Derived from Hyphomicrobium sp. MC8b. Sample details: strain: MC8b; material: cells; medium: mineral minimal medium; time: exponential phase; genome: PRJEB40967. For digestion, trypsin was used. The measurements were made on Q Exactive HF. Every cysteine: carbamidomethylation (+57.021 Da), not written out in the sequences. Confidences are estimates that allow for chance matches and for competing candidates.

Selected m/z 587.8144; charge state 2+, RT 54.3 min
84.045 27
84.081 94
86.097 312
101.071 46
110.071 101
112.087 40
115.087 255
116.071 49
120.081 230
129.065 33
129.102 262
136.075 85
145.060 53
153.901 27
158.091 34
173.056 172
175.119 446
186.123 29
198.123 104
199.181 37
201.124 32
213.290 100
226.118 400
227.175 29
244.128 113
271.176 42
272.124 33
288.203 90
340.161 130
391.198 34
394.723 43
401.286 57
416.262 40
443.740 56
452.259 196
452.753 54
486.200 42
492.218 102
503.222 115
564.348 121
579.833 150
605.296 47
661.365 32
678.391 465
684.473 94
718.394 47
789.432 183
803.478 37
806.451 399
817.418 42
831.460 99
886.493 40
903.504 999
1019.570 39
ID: DGVPQNYILR
P(correct): 0.99
Molecular formula: C52H83N15O16; Theoretical neutral mass: 1173.6142 Da; Mass error: +0.0 ppm; Neutral mass: 1173.614 Da
Annotated peaks: 903.504 y7; 678.391 y5; 175.119 y1; 226.118 int(PQ); 806.451 y6; 86.097 Imm-L/I; 452.259 y7^2+; 789.432 y6-NH3; 173.056 b2; 340.161 int(PQN); 564.348 y4; 503.222 int(PQNY); 244.128 a3; 198.123 int(PQ-CO); 288.203 y2; 136.075 Imm-Y; 401.286 y3; 443.740 y7-NH3^2+; 145.060 a2; 101.071 Imm-Q; 271.176 y2-NH3; 112.087 Imm-R-NH3; 199.181 int(IL-CO); 391.198 int(NYI); 158.091 y1-NH3; 272.124 b3; 661.365 y5-NH3; 227.175 int(IL); 84.045 Imm-Q-NH3